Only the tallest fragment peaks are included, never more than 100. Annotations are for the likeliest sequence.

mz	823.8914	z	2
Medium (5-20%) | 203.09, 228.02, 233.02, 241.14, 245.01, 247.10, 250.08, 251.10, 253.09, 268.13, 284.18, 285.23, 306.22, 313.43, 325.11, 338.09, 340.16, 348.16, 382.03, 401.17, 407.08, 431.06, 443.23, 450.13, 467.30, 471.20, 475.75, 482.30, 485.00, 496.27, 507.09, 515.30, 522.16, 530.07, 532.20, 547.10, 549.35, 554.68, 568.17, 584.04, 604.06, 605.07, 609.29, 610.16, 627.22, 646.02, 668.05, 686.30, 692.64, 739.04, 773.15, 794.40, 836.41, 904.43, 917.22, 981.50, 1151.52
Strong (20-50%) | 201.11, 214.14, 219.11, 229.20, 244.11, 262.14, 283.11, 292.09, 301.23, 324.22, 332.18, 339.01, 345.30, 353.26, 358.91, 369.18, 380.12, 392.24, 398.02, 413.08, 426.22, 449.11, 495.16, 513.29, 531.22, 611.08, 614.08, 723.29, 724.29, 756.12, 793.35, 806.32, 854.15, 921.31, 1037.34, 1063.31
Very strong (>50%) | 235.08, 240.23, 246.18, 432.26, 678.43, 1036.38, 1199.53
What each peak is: y2 +VK 246.18, y3 +V 345.30, y4 +S 432.26, y5 +V 531.22, y6 +F 678.43, y7 +D 793.35, y8 +Q 921.31, y9 +D 1036.38, y10 +Y 1199.53, b2 +VN 214.14, b3 +S 301.23, b5 +M[Oxidation]Y 611.08, b3-H2O 283.11, b4-NH3 431.06, y7 13C 794.40, y9 13C 1037.34
Proposed peptides:
1) VNSM[Oxidation]YDQDFVSVVK (confidence 0.99)
Chemical formula: C72H111N17O25S | Mass error: +1.5 ppm | Matched intensity: 28% | Backbone bonds with an ion: 11 of 13 | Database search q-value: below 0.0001 | Precursor neutral mass: 1645.768 Da

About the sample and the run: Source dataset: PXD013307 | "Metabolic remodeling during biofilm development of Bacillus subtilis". Sampled organism(s): Bacillus subtilis subsp. subtilis NCIB 3610 = ATCC 6051 = DSM 10. Sample details: strain: NCIB 3610; material: pellicle biofilm cells; time: 32 h. Digest: trypsin. Precursor fragmentation: HCD. Fragment tolerance: 0.5 m/z.